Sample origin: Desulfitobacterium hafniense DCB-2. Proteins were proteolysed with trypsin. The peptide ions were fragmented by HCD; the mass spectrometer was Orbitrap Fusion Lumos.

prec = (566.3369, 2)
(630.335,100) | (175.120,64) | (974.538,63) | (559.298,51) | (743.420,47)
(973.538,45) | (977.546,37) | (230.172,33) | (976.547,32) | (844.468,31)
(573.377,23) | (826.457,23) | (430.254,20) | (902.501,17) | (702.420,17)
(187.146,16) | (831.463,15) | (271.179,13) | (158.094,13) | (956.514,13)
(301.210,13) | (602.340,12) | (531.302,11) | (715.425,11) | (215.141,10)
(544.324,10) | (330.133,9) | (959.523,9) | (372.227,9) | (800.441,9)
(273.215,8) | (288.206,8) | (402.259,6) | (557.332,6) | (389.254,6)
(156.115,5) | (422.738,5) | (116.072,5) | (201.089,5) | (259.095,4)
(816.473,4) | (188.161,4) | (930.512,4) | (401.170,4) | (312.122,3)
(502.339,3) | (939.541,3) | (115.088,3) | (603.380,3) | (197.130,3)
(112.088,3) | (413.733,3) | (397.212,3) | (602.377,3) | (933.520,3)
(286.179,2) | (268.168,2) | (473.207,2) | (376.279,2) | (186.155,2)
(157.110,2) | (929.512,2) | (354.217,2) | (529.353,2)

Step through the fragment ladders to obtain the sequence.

The neutral mass is 1130.659 Da for the 2+ precursor at m/z 566.3369.

y ions in order from the C-terminus, measured from water plus a proton (19.018):
y1 175.120: +156.102 = R
y2 288.206: +113.086 = L/I
y3 389.254: +101.048 = T
y4 502.339: +113.085 = L/I
y5 573.377: +71.038 = A
y6 702.420: +129.043 = E
y7 831.463: +129.043 = E
How far from the last y ion to MH+? 300.20 = A with the terminal +229.16

b ladder as read from the N-terminus, with a proton (1.007) as the base:
b1 301.210: +300.203 = A with the terminal +229.16
b2 430.254: +129.044 = E
b3 559.298: +129.044 = E
b4 630.335: +71.037 = A
b5 743.420: +113.085 = L/I
b6 844.468: +101.048 = T
Gap between the last b ion and the whole peptide (MH+, less water): 269.19 = a gap (could be L/I + R, in either order)

The matched sequence, (+229.16)-AEEAITLR, has a theoretical mass of 1130.650 Da. The steps do not tell L from I, so the letters chosen there are not shown by the ladders.

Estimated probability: 0.99
Ion assignments: 630.335 (b4); 175.120 (y1); 559.298 (b3); 743.420 (b5); 230.172 (tag ion); 844.468 (b6); 573.377 (y5); 826.457 (b6-H2O); 430.254 (b2); 702.420 (y6); 187.146 (int IT-CO); 831.463 (y7); 271.179 (y2-NH3); 158.094 (y1-NH3); 301.210 (b1); 602.340 (a4); 531.302 (a3); 715.425 (a5); 215.141 (int IT); 330.133 (int EEA); 372.227 (y3-NH3); 273.215 (a1); 288.206 (y2); 402.259 (a2); 557.332 (parent-H2O++); 389.254 (y3); 201.089 (int EA); 259.095 (int EE); 816.473 (a6); 312.122 (int EEA-H2O); 502.339 (y4); 939.541 (b7-H2O); 197.130 (int IT-H2O); 112.088 (imm. R-NH3); 286.179 (int AIT); 268.168 (int AIT-H2O); 157.110 (y1-H2O)